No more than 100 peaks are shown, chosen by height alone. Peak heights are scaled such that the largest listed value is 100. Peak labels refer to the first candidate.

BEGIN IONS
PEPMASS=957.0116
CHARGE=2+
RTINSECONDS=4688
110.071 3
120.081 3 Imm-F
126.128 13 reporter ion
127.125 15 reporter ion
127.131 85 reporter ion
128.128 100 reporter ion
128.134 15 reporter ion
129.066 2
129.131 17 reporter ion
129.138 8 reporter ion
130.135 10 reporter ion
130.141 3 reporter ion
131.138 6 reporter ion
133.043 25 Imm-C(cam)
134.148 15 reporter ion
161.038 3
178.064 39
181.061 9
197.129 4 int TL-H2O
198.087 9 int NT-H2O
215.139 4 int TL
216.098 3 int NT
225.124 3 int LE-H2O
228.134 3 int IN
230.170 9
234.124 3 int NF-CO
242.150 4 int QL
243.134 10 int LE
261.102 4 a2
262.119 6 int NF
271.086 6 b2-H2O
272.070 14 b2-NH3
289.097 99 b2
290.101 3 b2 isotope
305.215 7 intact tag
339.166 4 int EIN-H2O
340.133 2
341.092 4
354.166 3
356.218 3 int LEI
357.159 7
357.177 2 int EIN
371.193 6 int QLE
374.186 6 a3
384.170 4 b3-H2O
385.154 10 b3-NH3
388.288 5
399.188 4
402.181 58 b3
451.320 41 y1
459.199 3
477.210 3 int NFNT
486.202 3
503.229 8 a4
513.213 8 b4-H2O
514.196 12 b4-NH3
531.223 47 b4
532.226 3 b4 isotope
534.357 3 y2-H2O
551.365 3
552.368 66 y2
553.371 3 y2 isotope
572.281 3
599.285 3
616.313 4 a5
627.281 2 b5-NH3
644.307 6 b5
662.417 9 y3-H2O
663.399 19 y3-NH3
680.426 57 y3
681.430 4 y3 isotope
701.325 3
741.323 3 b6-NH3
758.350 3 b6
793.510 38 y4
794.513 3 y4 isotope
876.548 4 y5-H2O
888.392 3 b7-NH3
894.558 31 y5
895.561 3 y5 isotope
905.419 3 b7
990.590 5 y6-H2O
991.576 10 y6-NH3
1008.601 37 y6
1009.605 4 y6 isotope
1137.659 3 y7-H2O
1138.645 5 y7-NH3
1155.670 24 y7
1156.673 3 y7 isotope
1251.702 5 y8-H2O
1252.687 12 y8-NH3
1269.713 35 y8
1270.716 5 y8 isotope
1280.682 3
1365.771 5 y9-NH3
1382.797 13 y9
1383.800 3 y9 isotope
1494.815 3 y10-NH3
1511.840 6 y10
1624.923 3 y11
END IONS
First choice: C[+57.0215]QLEINFNTLQTK[+304.2071] (confident)
Modified residues: carbamidomethylation on C1 and a TMTpro tag on K13
Elemental formula: C77[13C]7H138N20[15N]2O26S
Calculated monoisotopic mass: 1912.0049 Da
Precursor error: +2.0 ppm
Share of listed intensity explained: 91%
Backbone bonds with an ion: 11 of 12
Measured neutral mass: 1912.009 Da
Stretches of unproven order: C1-Q2

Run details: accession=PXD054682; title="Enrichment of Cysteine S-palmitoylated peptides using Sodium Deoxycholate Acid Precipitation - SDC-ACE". Organisms in this study: Acyrthosiphon pisum and Mus musculus. Sample conditions: material: tissue membrane protein fraction (pooled TMT mix of six tissues); tmt channels: kidney, heart, brain, liver, brown adipose tissue, white adipose tissue (2 replicates each), tissue mixture; extract: SDC-ACE enriched de-palmitoylated peptides; method: TMTpro labelling, high pH RP fractionation, Orbitrap Exploris 480, HCD; fraction: high pH fraction 04. Digestion was done with trypsin. Frag. method: HCD.